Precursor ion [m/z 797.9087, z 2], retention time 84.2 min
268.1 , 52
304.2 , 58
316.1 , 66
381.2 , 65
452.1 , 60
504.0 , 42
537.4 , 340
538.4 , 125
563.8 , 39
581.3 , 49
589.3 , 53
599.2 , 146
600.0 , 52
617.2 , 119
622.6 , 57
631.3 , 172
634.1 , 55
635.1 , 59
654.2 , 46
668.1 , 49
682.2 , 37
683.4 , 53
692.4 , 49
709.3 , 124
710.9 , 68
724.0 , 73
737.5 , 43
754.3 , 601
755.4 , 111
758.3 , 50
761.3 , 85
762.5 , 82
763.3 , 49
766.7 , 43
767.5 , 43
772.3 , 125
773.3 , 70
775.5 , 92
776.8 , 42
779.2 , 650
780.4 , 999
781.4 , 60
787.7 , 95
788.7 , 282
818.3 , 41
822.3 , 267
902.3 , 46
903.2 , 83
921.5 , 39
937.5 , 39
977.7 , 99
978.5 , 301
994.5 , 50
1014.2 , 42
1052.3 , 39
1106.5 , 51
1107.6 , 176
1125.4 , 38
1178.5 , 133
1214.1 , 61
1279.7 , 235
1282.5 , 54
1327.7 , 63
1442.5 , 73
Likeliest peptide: WETAEGVLQEALDK[Label:13C(6)] (0.99)
Molecular formula: C64[13C]6H109N17O25; Error: +2.9 ppm; Cleavages seen: 11 of 13; Order taken from the database: W1-E2, E10-A11
Fragment ions:
268.1,y2
316.1,b2
381.2,y3
581.3,y5
589.3,a5
599.2,b5-H2O
617.2,b5
631.3,y12-H2O++
709.3,y6
773.3,b7
788.7,p-H2O++
822.3,y7
921.5,y8
978.5,y9
1107.6,y10
1125.4,b10-H2O
1178.5,y11
1279.7,y12
1327.7,b12
1442.5,b13

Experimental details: Sample species: Mus musculus. Conditions of this sample: strain: TtT/GF; material: cultured cells; silac mix: vehicle (light) and SB431542 TGFβ receptor I inhibitor (heavy); fraction: fraction 2. The protease used was trypsin. MS/MS acquired on LTQ Orbitrap. Fragment masses are of low resolution, good to about 0.5 m/z.